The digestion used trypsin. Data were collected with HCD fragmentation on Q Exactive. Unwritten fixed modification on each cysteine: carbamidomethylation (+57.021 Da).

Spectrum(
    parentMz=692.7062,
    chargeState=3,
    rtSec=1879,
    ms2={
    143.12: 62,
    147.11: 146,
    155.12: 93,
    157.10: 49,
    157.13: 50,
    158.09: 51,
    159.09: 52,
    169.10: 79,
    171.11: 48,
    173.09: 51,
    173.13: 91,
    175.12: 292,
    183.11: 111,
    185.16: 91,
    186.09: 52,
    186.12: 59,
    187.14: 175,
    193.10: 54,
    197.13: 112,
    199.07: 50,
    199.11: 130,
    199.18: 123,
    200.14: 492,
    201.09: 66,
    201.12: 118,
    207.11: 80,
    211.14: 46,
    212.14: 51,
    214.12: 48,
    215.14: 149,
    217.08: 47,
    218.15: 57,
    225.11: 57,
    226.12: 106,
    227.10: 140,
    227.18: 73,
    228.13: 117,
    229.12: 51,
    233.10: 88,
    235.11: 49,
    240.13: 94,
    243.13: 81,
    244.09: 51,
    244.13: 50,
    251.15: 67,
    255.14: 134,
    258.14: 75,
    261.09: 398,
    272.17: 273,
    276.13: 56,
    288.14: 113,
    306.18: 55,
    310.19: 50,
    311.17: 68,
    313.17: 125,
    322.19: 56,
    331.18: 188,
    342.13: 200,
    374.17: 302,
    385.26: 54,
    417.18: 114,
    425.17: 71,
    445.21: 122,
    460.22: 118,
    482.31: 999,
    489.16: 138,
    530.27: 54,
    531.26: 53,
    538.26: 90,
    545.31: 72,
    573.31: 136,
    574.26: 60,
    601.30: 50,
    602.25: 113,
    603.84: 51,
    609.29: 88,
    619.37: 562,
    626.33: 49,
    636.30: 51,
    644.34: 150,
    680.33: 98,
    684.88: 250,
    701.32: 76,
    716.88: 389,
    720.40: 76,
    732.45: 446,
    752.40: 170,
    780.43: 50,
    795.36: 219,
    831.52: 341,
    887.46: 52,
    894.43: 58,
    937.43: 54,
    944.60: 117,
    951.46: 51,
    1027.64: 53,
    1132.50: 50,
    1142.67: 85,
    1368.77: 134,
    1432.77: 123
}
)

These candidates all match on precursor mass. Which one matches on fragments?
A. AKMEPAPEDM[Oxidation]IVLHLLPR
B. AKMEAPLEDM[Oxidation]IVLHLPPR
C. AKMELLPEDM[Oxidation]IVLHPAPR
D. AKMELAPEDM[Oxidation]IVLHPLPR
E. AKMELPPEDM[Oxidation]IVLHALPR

Best fit: D
Looking at matched b and y ions, we get 6 for A, 14 for B, 7 for C, 19 for D and 9 for E.

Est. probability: 99%
Peak annotations:
- y1-NH3, 158.09
- AP internal, 169.10
- y1, 175.12
- b2-NH3, 183.11
- PE-CO internal, 199.11
- b2, 200.14
- PL internal, 211.14
- EL-CO internal, 215.14
- PE internal, 227.10
- ME-CO internal, 233.10
- EL internal, 243.13
- LH internal, 251.15
- y2-NH3, 255.14
- ME internal, 261.09
- y2, 272.17
- y5^2, 310.19
- b3-H2O, 313.17
- b3, 331.18
- PED internal, 342.13
- MEL internal, 374.17
- y3, 385.26
- MELA internal, 445.21
- b4, 460.22
- y4, 482.31
- PEDM[Oxidation] internal, 489.16
- a5, 545.31
- b5, 573.31
- PEDM[Oxidation]I internal, 602.25
- y10^2, 603.84
- y5, 619.37
- b6-H2O, 626.33
- b6, 644.34
- y12-CH4SO^2, 684.88
- PEDM[Oxidation]IV internal, 701.32
- y12^2, 716.88
- y13-CH4SO^2, 720.40
- y6, 732.45
- y13^2, 752.40
- y7, 831.52
- y8, 944.60
- y9-CH4SO, 1027.64
- b10, 1132.50
- y10-CH4SO, 1142.67
- y12-CH4SO, 1368.77
- y12, 1432.77